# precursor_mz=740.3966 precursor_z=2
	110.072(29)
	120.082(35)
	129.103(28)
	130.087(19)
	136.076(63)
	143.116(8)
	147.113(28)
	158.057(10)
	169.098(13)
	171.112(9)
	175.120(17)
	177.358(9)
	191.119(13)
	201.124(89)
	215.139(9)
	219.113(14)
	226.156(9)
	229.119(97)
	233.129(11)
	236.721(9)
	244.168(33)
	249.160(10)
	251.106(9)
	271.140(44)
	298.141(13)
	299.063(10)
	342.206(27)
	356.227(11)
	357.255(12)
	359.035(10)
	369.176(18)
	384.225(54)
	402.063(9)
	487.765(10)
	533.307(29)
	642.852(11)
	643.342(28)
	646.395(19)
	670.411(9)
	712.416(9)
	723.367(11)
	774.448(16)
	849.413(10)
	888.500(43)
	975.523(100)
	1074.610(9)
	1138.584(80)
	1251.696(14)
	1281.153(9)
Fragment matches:
- y9, 975.52
- b2, 229.12
- a2, 201.12
- y10, 1138.58
- immonium Y, 136.08
- y8, 888.50
- y5, 533.31
- b3, 342.21
- y6, 646.40
- y1, 175.12
- y7, 774.45
- y11, 1251.70
- int(YS), 251.11
Potential peptides:
#1 DILYSNQISSLAR, near certain, 99%
Precursor error: +3.9 ppm; Cleavages seen: 8 of 12; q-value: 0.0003; Taxon: Saccharomyces cerevisiae; Measured neutral mass: 1478.779 Da; Residues the ladder does not order: D1-I2, S9-A12

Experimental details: Sample organism: Saccharomyces cerevisiae. Conditions of this sample: material: mitochondria; genotype: wild type; method: Orbitrap Exploris 480, DDA positive mode. Proteins were cut into peptides with trypsin. Fragmented using HCD.